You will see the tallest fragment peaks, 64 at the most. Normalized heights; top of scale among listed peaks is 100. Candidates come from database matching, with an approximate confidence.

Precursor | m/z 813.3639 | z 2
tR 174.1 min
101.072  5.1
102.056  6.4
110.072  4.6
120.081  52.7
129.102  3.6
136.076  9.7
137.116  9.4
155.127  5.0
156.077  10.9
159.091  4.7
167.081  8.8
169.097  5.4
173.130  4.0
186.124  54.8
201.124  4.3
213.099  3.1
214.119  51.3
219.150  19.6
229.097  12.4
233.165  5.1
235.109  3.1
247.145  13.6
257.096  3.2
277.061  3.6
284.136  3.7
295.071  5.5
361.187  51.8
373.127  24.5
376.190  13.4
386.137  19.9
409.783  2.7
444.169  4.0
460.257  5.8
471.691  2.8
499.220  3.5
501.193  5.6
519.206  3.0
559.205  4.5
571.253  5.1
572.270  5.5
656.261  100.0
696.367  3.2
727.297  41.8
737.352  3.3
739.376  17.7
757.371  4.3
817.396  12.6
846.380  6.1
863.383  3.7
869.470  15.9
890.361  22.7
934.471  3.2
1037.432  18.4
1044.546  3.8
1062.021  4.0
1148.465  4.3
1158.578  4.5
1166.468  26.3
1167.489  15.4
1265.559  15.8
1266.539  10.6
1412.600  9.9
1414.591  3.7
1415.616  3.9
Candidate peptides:
1. NVFVEFYAPWC[+57.0215]GH: 0.99
Elemental formula: C78H100N18O19S; Share of listed intensity explained: 71%; Bond coverage: 11 of 12; Organism: Homo sapiens
Annotation:
101.072  5.1 = ?
102.056  6.4 = imm E
110.072  4.6 = imm H
120.081  52.7 = imm F
129.102  3.6 = ?
136.076  9.7 = imm Y
137.116  9.4 = ?
155.127  5.0 = ?
156.077  10.9 = y1
159.091  4.7 = imm W
167.081  8.8 = ?
169.097  5.4 = int. AP
173.130  4.0 = ?
186.124  54.8 = a2
201.124  4.3 = ?
213.099  3.1 = y2
214.119  51.3 = b2
219.150  19.6 = int. VF-CO
229.097  12.4 = ?
233.165  5.1 = ?
235.109  3.1 = int. YA
247.145  13.6 = int. VF
257.096  3.2 = ?
277.061  3.6 = ?
284.136  3.7 = ?
295.071  5.5 = ?
361.187  51.8 = b3
373.127  24.5 = y3
376.190  13.4 = ?
386.137  19.9 = ?
409.783  2.7 = ?
444.169  4.0 = int. PWC[+57.0215]
460.257  5.8 = b4
471.691  2.8 = ?
499.220  3.5 = ?
501.193  5.6 = int. PWC[+57.0215]G
519.206  3.0 = ?
559.205  4.5 = y4
571.253  5.1 = ?
572.270  5.5 = b5-NH3
656.261  100.0 = y5
696.367  3.2 = ?
727.297  41.8 = y6
737.352  3.3 = ?
739.376  17.7 = ?
757.371  4.3 = ?
817.396  12.6 = ?
846.380  6.1 = ?
863.383  3.7 = ?
869.470  15.9 = ?
890.361  22.7 = y7
934.471  3.2 = ?
1037.432  18.4 = y8
1044.546  3.8 = ?
1062.021  4.0 = ?
1148.465  4.3 = y9-H2O
1158.578  4.5 = ?
1166.468  26.3 = y9
1167.489  15.4 = ?
1265.559  15.8 = y10
1266.539  10.6 = ?
1412.600  9.9 = y11
1414.591  3.7 = ?
1415.616  3.9 = ?

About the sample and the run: organism=Homo sapiens. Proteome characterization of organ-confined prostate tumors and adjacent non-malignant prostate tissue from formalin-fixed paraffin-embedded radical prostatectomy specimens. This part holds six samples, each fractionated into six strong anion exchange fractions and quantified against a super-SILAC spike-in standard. Sample conditions: material: prostate tissue, FFPE radical prostatectomy; extract: whole cell protein extract, FASP digest; method: super-SILAC spike-in, SAX fractionation, Q Exactive. Fragmentation technique: HCD.